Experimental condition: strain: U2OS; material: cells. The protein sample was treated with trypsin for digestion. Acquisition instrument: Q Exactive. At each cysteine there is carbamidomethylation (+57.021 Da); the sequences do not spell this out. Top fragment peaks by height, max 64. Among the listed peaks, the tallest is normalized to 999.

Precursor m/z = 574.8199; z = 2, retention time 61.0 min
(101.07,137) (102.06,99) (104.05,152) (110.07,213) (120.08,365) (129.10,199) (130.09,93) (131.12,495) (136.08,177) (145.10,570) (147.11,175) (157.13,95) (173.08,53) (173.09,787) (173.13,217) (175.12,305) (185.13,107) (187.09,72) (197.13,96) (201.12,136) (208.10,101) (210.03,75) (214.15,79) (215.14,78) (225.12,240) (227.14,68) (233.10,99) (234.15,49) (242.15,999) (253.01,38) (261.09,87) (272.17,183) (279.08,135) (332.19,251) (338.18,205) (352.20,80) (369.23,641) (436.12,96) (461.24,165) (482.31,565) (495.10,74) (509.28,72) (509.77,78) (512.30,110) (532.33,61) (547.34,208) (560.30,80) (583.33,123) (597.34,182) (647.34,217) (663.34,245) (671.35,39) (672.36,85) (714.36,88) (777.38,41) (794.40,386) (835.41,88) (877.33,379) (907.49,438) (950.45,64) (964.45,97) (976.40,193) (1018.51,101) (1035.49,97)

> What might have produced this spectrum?
1. LQIFSVEGQK: 0.99

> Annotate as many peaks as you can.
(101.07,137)[Q immonium] (102.06,99)[E immonium] (104.05,152)[?] (110.07,213)[?] (120.08,365)[F immonium] (129.10,199)[y1-H2O] (130.09,93)[y1-NH3] (131.12,495)[?] (136.08,177)[?] (145.10,570)[?] (147.11,175)[y1] (157.13,95)[?] (173.08,53)[?] (173.09,787)[?] (173.13,217)[?] (175.12,305)[?] (185.13,107)[?] (187.09,72)[?] (197.13,96)[?] (201.12,136)[?] (208.10,101)[?] (210.03,75)[?] (214.15,79)[a2] (215.14,78)[?] (225.12,240)[b2-NH3] (227.14,68)[?] (233.10,99)[?] (234.15,49)[?] (242.15,999)[b2] (253.01,38)[?] (261.09,87)[?] (272.17,183)[?] (279.08,135)[?] (332.19,251)[y3] (338.18,205)[?] (352.20,80)[?] (369.23,641)[?] (436.12,96)[?] (461.24,165)[y4] (482.31,565)[?] (495.10,74)[?] (509.28,72)[?] (509.77,78)[y9-NH3 2+] (512.30,110)[?] (532.33,61)[?] (547.34,208)[?] (560.30,80)[y5] (583.33,123)[?] (597.34,182)[?] (647.34,217)[y6] (663.34,245)[?] (671.35,39)[?] (672.36,85)[?] (714.36,88)[?] (777.38,41)[y7-NH3] (794.40,386)[y7] (835.41,88)[?] (877.33,379)[?] (907.49,438)[y8] (950.45,64)[?] (964.45,97)[?] (976.40,193)[?] (1018.51,101)[y9-NH3] (1035.49,97)[?]

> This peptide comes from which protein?
Structural maintenance of chromosomes flexible hinge domain-containing protein 1 (SMCHD1, A6NHR9), residues 1039 to 1048.